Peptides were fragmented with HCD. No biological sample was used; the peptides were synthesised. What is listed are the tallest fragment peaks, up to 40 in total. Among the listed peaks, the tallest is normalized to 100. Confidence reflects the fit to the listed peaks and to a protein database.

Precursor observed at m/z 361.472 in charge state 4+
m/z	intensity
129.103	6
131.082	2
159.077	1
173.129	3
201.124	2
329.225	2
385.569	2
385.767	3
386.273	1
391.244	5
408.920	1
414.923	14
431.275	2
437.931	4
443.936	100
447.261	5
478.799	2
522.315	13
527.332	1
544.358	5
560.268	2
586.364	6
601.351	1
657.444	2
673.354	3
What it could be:
* LSAKSGELLLRQK, 99%
Formula: C63H115N19O19
Calculated monoisotopic mass: 1441.8617 Da
Share of listed intensity explained: 91%
Observed mass: 1441.859 Da
Stretches of unproven order: G6-E7, R11-K13
Assignments:
y1-H2O: 129.103
internal SA-CO: 131.082
internal SA: 159.077
a2: 173.129
b2: 201.124
y5++: 329.225
y6++: 385.767
y10+++: 391.244
y11+++: 414.923
y3: 431.275
y12+++: 443.936
y8++: 478.799
y9++: 522.315
y4-NH3: 527.332
y4: 544.358
y10++: 586.364
y5: 657.444
b7: 673.354